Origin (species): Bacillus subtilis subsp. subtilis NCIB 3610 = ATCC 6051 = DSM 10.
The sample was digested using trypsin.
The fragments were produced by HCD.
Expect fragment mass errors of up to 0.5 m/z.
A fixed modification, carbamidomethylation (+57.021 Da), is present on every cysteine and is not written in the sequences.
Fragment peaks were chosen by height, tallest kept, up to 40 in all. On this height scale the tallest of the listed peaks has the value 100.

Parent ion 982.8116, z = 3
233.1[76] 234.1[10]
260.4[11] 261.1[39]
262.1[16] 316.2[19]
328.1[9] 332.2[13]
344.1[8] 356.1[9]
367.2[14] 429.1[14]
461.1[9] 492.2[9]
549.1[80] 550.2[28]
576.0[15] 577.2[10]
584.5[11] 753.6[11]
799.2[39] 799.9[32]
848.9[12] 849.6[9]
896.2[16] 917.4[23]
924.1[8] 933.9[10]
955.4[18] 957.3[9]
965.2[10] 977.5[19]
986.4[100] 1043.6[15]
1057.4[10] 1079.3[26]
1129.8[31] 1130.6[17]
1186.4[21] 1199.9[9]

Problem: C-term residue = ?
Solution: Arginine, R.

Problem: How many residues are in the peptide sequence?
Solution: Number of residues: 26.

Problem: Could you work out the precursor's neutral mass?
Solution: From (m/z − 1.00728) × 3 we get 2945.413 Da.

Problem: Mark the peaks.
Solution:
492.2,y4
549.1,y5
924.1,y8
584.5,y10++
799.2,y14++
848.9,y15++
917.4,y16++
986.4,y17++
1043.6,y18++
1079.3,y19++
1129.8,y20++
753.6,y20+++
1186.4,y21++
896.2,y24+++
933.9,y25+++
261.1,b2
332.2,b3
461.1,b4
576.0,b5
1199.9,b21++
328.1,y3-NH3
233.1,a2
550.2,y5 iso1

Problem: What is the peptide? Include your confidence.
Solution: FLAEDITADHHVPAFDRSPYDGFAVR
Confidence: very high, 99%

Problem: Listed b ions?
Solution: b2, b3, b4, b5 and b21.

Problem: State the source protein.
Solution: Molybdopterin molybdenumtransferase (moeA, O31703), residues 38 to 63.

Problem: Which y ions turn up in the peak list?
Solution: y4, y5, y8, y10, y14, y15, y16, y17, y18, y19, y20, y21, y24 and y25.

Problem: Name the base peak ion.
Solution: m/z 986.4 represents y17++, namely the last 17 residues (HHVPAFDRSPYDGFAVR), charge 2+.